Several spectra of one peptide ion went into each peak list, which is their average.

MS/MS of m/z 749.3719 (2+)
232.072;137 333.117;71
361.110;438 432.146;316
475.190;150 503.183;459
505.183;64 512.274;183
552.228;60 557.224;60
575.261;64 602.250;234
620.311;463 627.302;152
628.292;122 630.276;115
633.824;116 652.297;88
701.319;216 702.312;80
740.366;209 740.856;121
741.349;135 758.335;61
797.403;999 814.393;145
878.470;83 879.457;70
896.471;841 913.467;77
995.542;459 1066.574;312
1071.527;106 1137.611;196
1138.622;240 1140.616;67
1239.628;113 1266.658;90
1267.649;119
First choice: C[+57.0215]AEAAVVGIDHEVK
Estimated confidence: 99%
Mods: carbamidomethylation on C1
Chemical formula: C63H104N18O22S
Order not shown by the fragments: C1-A2, H11-K14
Peak identities:
232.072  b2
333.117  a3
361.110  b3
432.146  b4
475.190  a5
503.183  b5
512.274  y4
602.250  b6
627.302  y5
633.824  y12++
701.319  b7
702.312  b7 M+1
740.856  prec-NH3++
741.349  prec-NH3++ M+1
758.335  b8
797.403  y7
878.470  y8-H2O
896.471  y8
995.542  y9
1066.574  y10
1137.611  y11
1138.622  y11 M+1
1266.658  y12
1267.649  y12 M+1

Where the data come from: organism=Zea mays. Fragmentation type: CID.